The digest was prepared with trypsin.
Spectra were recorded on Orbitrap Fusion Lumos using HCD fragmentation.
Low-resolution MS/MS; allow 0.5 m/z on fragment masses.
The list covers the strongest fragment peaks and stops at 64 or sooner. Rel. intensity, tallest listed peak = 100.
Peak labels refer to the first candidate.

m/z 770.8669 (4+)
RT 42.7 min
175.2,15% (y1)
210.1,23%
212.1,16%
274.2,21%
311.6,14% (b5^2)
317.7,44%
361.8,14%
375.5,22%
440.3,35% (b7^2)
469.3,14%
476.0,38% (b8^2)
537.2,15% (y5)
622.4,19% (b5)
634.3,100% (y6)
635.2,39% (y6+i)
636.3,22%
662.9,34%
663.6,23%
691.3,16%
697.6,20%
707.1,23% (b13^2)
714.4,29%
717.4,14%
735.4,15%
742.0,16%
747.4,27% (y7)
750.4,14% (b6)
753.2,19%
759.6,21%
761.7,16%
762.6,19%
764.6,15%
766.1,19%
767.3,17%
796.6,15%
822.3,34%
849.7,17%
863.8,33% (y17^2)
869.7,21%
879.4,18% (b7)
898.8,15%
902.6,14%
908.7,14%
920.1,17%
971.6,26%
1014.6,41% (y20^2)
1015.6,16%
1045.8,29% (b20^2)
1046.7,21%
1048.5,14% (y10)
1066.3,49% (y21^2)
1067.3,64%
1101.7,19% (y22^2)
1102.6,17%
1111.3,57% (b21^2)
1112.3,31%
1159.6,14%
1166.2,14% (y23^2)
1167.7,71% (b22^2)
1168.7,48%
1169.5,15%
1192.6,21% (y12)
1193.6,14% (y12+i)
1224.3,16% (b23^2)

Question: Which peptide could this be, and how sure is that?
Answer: RHQEAQEACSSQGLILHGSGMLLPCGSDR (0.99)

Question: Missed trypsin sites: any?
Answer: Uncut after R1; total 1.

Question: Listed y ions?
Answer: y1, y5, y6, y7, y10, y12, y17, y20, y21, y22 and y23.